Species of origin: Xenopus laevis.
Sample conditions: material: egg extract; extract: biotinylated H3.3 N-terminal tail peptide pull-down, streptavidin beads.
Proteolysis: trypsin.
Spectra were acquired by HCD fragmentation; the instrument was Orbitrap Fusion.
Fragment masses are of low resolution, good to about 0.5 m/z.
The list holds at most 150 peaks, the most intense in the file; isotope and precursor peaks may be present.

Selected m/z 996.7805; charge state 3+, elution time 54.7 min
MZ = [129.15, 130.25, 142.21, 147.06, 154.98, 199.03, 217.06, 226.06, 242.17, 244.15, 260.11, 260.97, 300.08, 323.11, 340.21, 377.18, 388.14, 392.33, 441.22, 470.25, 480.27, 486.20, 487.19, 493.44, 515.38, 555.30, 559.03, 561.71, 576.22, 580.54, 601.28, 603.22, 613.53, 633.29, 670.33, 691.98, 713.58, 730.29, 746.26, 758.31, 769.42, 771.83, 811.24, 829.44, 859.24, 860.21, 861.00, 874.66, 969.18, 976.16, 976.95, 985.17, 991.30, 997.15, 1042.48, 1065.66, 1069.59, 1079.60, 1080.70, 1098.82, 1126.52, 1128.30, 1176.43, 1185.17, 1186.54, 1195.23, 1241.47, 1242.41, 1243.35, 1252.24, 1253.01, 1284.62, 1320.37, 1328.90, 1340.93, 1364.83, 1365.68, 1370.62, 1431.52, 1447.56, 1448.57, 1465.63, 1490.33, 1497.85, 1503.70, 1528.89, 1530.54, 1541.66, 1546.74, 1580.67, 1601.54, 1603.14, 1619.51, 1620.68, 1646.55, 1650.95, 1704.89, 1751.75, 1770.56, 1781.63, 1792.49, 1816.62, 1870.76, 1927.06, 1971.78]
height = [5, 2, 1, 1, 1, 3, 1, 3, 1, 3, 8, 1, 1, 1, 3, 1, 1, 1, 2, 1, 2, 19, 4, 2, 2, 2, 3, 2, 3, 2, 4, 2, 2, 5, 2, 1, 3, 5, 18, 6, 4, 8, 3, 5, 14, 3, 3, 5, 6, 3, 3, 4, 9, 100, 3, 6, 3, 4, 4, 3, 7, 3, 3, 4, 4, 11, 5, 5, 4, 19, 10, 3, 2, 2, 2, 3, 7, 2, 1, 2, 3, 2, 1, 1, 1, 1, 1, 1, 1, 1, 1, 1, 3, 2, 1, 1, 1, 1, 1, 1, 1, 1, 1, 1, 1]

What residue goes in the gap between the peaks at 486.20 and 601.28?
They sit 115.08 apart, and that matches aspartate (D) (residue mass 115.03).

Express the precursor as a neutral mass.
Result 2987.320 Da; calc: (m/z − 1.00728) × 3.

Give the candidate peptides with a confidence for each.
(+42.01)-SERVSEEPGLDKGDGAEECELDDPELK [high]

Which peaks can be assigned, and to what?
m/z 147.06: y1
m/z 242.17: y2-H2O
m/z 260.11: y2
m/z 486.20: y4
m/z 487.19: y4 13C
m/z 601.28: y5
m/z 713.58: b13++
m/z 730.29: b6
m/z 758.31: b21+++
m/z 771.83: b14++
m/z 829.44: y7
m/z 859.24: b7
m/z 860.21: b7 13C
m/z 874.66: y16++
m/z 1065.66: y20++
m/z 1080.70: b20++
m/z 1126.52: b10
m/z 1241.47: b11
m/z 1242.41: b11 13C
m/z 1252.24: b23++
m/z 1365.68: y25++
m/z 1447.56: y13
m/z 1541.66: b14
m/z 1580.67: b15-H2O
m/z 1601.54: y15-H2O
m/z 1619.51: y15
m/z 1620.68: y15 13C
m/z 1781.63: b17-NH3

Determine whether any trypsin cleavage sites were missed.
2 left uncut: after R3 and K12.

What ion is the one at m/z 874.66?
The peak at m/z 874.66 is assigned to y16++, which represents the last 16 residues (KGDGAEECELDDPELK), charge 2+.